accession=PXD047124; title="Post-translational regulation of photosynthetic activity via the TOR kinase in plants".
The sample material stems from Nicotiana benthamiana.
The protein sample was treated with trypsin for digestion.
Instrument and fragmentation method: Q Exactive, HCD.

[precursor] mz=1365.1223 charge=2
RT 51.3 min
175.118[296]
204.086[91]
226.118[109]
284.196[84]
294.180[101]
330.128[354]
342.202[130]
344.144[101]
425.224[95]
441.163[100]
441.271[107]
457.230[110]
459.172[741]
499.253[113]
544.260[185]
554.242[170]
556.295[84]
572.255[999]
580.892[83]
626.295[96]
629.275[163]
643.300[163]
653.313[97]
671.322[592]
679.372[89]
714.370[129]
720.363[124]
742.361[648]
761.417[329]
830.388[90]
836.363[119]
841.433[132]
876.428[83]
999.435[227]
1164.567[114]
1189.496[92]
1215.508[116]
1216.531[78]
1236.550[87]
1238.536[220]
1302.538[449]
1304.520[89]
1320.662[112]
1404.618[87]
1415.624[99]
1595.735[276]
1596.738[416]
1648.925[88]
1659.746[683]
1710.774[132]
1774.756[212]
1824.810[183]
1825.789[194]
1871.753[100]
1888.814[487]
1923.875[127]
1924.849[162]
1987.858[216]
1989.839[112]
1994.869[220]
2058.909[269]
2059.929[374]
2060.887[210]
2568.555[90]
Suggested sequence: DDVELVAVNDPFISTDYM(+15.99)TYMFK
Probability correct: 0.90
Other contenders: DDVELVAVNDPFISTDYMTYM(+15.99)FK, probability 0.05
Too few site-determining ions to place the modification firmly.
Elemental formula: C123H181N25O41S2; Calculated mass: 2728.2288 Da; Error: +0.4 ppm; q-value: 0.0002; Observed mass: 2728.230 Da; Order not fixed by the main ion series: D1-V3, P11-F12, T15-D16, M18-Y20, F22-K23
Fragment annotation (best match): y2 (294.180); y3 (425.224); y6 (836.363); y7 (999.435); y9 (1215.508); y10 (1302.538); y11 (1415.624); y13 (1659.746); y13(2+) (830.388); y14 (1774.756); y15 (1888.814); y16 (1987.858); y17 (2058.909); b3 (330.128); b4 (459.172); b5 (572.255); b6 (671.322); b7 (742.361); b8 (841.433); y10-CH4SO (1238.536); y13-CH4SO (1595.735); y14-CH4SO (1710.774); y15-CH4SO (1824.810); y15-NH3 (1871.753); y16-CH4SO (1923.875); b4-H2O (441.163); b5-H2O (554.242); b6-H2O (653.313); a5 (544.260); a7 (714.370); internal LVA (284.196); internal VEL (342.202); internal DVE (344.144); internal VELV (441.271); internal DVEL (457.230); y13-CH4SO isotope (1596.738); y17 isotope (2059.929)